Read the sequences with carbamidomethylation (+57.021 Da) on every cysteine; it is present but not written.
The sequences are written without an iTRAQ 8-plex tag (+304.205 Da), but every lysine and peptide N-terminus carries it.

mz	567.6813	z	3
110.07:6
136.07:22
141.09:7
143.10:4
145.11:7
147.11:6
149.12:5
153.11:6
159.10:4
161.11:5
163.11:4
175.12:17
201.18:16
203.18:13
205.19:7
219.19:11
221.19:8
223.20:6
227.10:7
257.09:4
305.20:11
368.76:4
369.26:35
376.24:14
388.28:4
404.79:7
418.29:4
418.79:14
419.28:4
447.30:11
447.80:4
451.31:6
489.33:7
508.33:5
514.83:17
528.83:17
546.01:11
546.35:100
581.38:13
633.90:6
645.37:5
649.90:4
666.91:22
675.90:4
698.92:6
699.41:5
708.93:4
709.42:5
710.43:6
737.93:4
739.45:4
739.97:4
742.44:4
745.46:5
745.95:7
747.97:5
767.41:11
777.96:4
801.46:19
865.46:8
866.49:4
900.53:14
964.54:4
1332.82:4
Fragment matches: [(175.12, "y1 +R"), (645.37, "y5"), (865.46, "y7 +GY"), (964.54, "y8 +V"), (369.26, "b1²⁺ +K"), (418.79, "b2²⁺ +V"), (447.30, "b3²⁺ +G"), (528.83, "b4²⁺ +Y"), (633.90, "b6²⁺ +PL"), (581.38, "y5-CH4SO"), (801.46, "y7-CH4SO"), (546.35, "prec-CH4SO³⁺"), (136.07, "Imm-Y")]
Assignment: KVGYPLM(ox)IR (prob. 0.99)
Theoretical neutral mass: 1700.0269 Da
Error: -2.8 ppm
Bond coverage: 6 of 8
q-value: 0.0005
Precursor neutral mass: 1700.022 Da
Order taken from the database: P5-L6, M7-I8

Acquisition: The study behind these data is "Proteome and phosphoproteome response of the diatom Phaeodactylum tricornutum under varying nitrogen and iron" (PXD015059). The sample comes from Phaeodactylum tricornutum. The proteins had been digested by trypsin. Data were collected on LTQ Orbitrap Velos.